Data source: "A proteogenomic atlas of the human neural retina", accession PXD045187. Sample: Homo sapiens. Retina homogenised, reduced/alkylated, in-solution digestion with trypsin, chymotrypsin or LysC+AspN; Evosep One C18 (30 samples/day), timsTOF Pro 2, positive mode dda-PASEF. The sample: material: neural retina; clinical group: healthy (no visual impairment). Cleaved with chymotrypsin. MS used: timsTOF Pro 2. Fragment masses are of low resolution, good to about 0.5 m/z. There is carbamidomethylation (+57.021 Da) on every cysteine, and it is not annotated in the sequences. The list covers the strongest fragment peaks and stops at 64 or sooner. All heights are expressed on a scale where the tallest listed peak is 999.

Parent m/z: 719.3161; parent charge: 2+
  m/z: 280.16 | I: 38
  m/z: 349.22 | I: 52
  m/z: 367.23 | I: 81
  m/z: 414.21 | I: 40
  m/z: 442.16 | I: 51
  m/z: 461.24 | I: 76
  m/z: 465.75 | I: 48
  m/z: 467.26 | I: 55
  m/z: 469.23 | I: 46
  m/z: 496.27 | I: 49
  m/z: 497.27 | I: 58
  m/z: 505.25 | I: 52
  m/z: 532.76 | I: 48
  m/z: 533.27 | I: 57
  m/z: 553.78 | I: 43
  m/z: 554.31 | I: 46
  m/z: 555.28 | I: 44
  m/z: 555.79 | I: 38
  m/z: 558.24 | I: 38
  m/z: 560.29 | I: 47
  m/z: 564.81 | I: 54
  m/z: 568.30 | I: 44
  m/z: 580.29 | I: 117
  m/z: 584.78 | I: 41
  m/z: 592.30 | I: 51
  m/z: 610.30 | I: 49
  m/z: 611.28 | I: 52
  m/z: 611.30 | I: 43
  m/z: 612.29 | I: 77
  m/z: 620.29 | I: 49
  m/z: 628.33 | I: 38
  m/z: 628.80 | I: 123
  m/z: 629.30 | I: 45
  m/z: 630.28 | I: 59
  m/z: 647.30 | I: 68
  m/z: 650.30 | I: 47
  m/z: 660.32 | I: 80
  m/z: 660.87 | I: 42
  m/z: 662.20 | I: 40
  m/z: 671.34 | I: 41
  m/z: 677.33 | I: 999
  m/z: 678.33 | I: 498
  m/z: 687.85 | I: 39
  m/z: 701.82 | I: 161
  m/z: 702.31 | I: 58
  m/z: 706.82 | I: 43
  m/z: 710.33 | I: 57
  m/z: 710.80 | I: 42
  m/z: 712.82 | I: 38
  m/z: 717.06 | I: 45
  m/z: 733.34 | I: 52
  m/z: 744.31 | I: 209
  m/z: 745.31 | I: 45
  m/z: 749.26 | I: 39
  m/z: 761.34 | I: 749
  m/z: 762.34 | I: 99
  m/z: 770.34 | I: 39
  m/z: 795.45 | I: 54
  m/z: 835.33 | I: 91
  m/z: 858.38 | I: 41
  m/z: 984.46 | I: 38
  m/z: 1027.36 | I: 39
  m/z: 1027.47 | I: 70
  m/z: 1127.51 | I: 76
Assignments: 580.29: y5 | 677.33: y6 +P | 461.24: b4 | 647.30: b6 +DA | 761.34: b7 +N | 858.38: b8 +P | 1127.51: b11 +PAT | 628.80: b12(2+) +E | 558.24: b5-H2O | 629.30: b6-H2O | 630.28: b6-NH3 | 744.31: b7-NH3 | 733.34: a7 | 678.33: y6 iso1 | 745.31: b7-NH3 iso1 | 762.34: b7 iso1
Peptide matches:
1. TCKADANPPATEY | almost certain
Mods: only the fixed ones
Formula: C60H92N16O23S
Calculated mass: 1436.6242 Da
Precursor mass error: -4.6 ppm
Share of listed intensity explained: 57%
Source protein: Nectin-1 (NECTIN1, Q15223)
Location: 268-280
Taxon: Homo sapiens
Neutral mass: 1436.618 Da
Order taken from the database: T1-A4, D5-A6, P9-T11